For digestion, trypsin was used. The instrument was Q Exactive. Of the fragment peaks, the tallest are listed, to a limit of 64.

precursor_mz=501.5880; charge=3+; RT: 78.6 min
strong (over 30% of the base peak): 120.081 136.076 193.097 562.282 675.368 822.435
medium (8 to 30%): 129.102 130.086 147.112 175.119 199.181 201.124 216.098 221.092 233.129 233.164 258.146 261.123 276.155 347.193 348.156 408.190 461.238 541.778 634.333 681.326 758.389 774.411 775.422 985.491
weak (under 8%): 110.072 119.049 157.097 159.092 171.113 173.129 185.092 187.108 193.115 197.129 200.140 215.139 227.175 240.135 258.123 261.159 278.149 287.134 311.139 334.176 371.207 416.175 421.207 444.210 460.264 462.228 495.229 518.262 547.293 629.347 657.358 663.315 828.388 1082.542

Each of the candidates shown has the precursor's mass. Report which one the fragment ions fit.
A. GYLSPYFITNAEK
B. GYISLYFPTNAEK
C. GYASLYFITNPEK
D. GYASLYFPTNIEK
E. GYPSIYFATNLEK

A
Per candidate, the matched b and y ions number 16 for A, 10 for B, 4 for C, 3 for D and 9 for E.

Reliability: 99%
Annotated peaks:
120.081 immonium F
129.102 y1-H2O+
130.086 y1-NH3+
136.076 immonium Y
147.112 y1+
157.097 SP-CO internal
173.129 LS-CO internal
185.092 SP internal
193.097 a2+
197.129 IT-H2O internal
201.124 LS internal
215.139 IT internal
216.098 TN internal
221.092 b2+
233.129 PY-CO internal
233.164 FI-CO internal
258.146 y2-H2O+
261.123 PY internal
261.159 FI internal
276.155 y2+
287.134 TNA internal
311.139 YF internal
334.176 b3+
347.193 y3+
348.156 SPY internal
408.190 PYF internal
416.175 TNAE internal
421.207 b4+
444.210 y4-NH3+
461.238 y4+
518.262 b5+
541.778 y9++
562.282 y5+
657.358 y6-H2O+
663.315 b6-H2O+
675.368 y6+
681.326 b6+
822.435 y7+
828.388 b7+
985.491 y8+
1082.542 y9+